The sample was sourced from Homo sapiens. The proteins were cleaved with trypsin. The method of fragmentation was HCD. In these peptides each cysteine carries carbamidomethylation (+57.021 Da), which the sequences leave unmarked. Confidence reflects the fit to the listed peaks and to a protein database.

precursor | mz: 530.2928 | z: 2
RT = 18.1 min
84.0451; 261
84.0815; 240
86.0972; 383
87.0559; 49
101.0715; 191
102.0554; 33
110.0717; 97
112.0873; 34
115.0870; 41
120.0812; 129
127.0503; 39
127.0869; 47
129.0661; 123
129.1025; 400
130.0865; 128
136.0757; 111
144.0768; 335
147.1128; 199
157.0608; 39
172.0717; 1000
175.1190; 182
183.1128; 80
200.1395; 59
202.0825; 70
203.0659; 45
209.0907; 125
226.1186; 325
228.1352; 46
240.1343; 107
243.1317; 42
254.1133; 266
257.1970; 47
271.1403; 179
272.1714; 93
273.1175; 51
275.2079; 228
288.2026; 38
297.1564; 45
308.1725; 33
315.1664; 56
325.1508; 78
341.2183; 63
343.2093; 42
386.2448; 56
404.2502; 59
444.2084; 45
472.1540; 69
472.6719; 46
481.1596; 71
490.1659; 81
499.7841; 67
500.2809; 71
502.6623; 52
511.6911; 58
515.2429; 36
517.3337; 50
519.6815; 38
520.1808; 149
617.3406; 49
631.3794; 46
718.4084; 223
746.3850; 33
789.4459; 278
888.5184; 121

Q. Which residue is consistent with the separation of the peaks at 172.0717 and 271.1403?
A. Peak-to-peak difference 99.0686; matches valine (V), residue mass 99.0684.

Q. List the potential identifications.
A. [+43.0058]-QVASNLEKK
How sure: 99%

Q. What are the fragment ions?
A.
147.1128	y1 +K
275.2079	y2 +K
404.2502	y3 +E
517.3337	y4 +L
631.3794	y5 +N
718.4084	y6 +S
789.4459	y7 +A
888.5184	y8 +V
172.0717	b1 +[+43.0058]-Q
271.1403	b2 +V
129.1025	y1-H2O
130.0865	y1-NH3
257.1970	y2-H2O
254.1133	b2-NH3
325.1508	b3-NH3
144.0768	a1
200.1395	NL-CO internal
202.0825	SN internal
228.1352	NL internal
243.1317	LE internal
273.1175	ASN internal
297.1564	SNL-H2O internal
315.1664	SNL internal
444.2084	SNLE internal
84.0451	imm(E-H2O)
84.0815	imm(K-NH3)
86.0972	imm(L/I)
87.0559	imm(N)
101.0715	imm(Q)
102.0554	imm(E)

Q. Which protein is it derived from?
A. Myosin-10 (MYH10, P35580), residues 1441 to 1449.

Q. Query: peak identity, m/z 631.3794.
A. m/z 631.3794 is due to y5, that is, the last 5 residues (NLEKK), charge 1+.

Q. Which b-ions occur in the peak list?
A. b1 and b2.

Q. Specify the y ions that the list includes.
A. y1, y2, y3, y4, y5, y6, y7 and y8.